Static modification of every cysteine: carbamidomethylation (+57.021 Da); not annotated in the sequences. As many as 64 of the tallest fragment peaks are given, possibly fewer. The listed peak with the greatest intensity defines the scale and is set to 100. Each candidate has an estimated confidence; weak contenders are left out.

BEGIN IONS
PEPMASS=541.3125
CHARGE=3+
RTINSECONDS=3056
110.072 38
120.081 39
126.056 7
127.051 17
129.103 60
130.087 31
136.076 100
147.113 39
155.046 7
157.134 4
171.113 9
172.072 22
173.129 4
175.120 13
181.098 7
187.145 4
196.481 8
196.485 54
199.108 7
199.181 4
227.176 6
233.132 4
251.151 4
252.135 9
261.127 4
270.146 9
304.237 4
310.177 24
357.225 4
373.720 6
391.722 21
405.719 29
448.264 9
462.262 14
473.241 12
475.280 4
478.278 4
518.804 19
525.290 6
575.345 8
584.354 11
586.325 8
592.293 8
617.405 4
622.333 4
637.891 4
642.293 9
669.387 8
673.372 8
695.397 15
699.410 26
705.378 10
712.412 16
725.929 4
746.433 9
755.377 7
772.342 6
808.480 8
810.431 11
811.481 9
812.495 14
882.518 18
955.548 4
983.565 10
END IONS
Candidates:
#1 GNLKM[Oxidation]IHILLYYK: 0.99
PTMs: oxidation on M5
Molecular formula: C77H124N18O18S
Precursor error: +5.8 ppm
Intensity explained: 57%
Bond coverage: 9 of 12
Protein: 26S proteasome non-ATPase regulatory subunit 10 (PSMD10, O75832)
Position in protein: 150-162
Neutral mass: 1620.916 Da
Interpreted peaks:
- Y immonium, 136.08
- y(1)-H2O, 129.10
- y(1), 147.11
- H immonium, 110.07
- y(1)-NH3, 130.09
- b(7) 2+, 405.72
- y(5), 699.41
- y(2), 310.18
- b(2), 172.07
- b(9) 2+, 518.80
- b(8) 2+, 462.26
- y(6), 812.50
- y(3), 473.24
- b(7), 810.43
- b(7)-CH4SO, 746.43
- b(10) 2+, 575.35
- y(4), 586.33
- y(10) 2+, 669.39
- b(6), 673.37
- b(2)-NH3, 155.05
- internal IL, 227.18
- internal IH, 251.15
- internal M[Oxidation]I, 261.13
- y(7) 2+, 475.28
- internal M[Oxidation]I-CO, 233.13
- internal IL-CO, 199.18
- y(11) 2+, 725.93

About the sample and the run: The biological source of the sample is Homo sapiens. Experimental condition: strain: HEK293; material: cells; fraction: 14. Digest: trypsin. The peptide ions were fragmented by HCD.